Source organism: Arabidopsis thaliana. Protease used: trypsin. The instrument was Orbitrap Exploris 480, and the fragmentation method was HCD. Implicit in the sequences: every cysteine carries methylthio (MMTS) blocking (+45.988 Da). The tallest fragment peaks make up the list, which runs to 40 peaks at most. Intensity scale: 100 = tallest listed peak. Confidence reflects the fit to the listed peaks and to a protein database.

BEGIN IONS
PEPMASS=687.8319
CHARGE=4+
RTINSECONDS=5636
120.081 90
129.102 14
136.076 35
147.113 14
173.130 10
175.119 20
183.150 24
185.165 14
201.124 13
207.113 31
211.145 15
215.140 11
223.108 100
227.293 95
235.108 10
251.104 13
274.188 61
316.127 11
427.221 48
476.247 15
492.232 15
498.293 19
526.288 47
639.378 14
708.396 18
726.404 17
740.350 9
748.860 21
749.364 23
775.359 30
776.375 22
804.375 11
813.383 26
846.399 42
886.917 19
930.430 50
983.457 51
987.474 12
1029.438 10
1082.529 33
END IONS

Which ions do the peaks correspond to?
- y1, 175.119
- y2, 274.188
- y4, 476.247
- y7, 775.359
- y8, 846.399
- y9, 983.457
- y9²⁺, 492.232
- y10, 1082.529
- y14²⁺, 748.860
- y15²⁺, 813.383
- y16²⁺, 886.917
- y17²⁺, 930.430
- b2, 251.104
- b7, 776.375
- y14-NH3²⁺, 740.350
- y15-H2O²⁺, 804.375
- a2, 223.108
- IS-CO internal, 173.130
- PL-CO internal, 183.150
- IS internal, 201.124
- SF-CO internal, 207.113
- PL internal, 211.145
- LT internal, 215.140
- SF internal, 235.108
- SNN internal, 316.127
- PLTD internal, 427.221
- PLTDV internal, 526.288
- imm(F), 120.081
- imm(Y), 136.076
- y14²⁺ M+1, 749.364

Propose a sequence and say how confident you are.
SYPLTDVISFESNNVVHASPDSDVR (confidence 0.99)